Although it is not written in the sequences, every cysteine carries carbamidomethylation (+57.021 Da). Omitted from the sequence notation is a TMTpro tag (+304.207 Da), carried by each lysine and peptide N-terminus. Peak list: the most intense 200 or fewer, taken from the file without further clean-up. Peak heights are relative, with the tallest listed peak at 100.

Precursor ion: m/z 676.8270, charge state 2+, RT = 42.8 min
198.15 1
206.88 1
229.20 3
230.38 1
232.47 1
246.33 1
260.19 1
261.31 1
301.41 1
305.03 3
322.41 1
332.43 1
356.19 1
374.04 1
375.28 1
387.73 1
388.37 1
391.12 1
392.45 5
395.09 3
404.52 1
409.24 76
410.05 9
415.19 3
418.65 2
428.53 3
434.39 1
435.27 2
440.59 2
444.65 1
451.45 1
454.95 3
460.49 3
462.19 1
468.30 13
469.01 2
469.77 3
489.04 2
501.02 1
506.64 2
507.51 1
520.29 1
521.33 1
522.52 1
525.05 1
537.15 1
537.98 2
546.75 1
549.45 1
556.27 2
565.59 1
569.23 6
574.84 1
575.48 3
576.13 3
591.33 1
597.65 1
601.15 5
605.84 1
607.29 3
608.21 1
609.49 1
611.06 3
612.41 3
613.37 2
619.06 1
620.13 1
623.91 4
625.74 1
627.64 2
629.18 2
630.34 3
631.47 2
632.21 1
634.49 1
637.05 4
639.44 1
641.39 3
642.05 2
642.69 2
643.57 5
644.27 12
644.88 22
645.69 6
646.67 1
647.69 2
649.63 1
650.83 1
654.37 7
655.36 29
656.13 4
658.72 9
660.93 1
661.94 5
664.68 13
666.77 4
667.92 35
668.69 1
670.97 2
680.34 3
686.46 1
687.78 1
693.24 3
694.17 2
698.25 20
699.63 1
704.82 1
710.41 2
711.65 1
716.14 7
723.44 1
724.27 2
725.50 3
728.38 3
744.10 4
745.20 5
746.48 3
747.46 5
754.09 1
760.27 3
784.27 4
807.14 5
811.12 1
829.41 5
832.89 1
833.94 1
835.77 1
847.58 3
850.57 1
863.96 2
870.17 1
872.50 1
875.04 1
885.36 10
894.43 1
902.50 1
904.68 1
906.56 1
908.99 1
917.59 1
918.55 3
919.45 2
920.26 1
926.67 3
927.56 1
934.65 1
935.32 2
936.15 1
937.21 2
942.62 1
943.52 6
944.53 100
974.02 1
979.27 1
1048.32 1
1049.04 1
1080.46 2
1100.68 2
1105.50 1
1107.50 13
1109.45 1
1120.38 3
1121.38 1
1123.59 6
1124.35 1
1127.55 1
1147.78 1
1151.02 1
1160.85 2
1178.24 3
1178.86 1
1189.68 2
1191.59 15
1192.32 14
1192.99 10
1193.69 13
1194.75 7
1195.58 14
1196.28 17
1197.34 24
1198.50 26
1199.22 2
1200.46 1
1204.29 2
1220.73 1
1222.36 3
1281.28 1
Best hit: YTEMDYAR
Confidence: 99%
Competing matches: nothing close
Modifications: only the fixed ones; Elemental formula: C53[13C]7H90N12[15N]2O19S; Calculated mass: 1351.6403 Da; Error: -0.6 ppm; Bonds covered: 6 of 7; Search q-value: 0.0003
Marked peaks:
229.20: y2-NH3
409.24: y3
410.05: y3 iso1
468.30: b1
655.36: y5
667.92: precursor-H2O²⁺
680.34: b3-H2O
698.25: b3
784.27: y6
829.41: b4
885.36: y7
944.53: b5
1107.50: b6

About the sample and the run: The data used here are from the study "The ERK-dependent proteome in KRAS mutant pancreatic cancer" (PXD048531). Sample origin: Homo sapiens. Sample details: material: cultured cells; health: pancreatic ductal adenocarcinoma (KRAS mutant); extract: total peptides (global proteome); multiplexed conditions: SCH772984 1 uM vs vehicle (DMSO), 1 h and 24 h; fraction: 8. Protease for the digest: trypsin. Precursors were fragmented using CID; instrument: Orbitrap Fusion Lumos. MS2 resolution: low (0.5 m/z tolerance).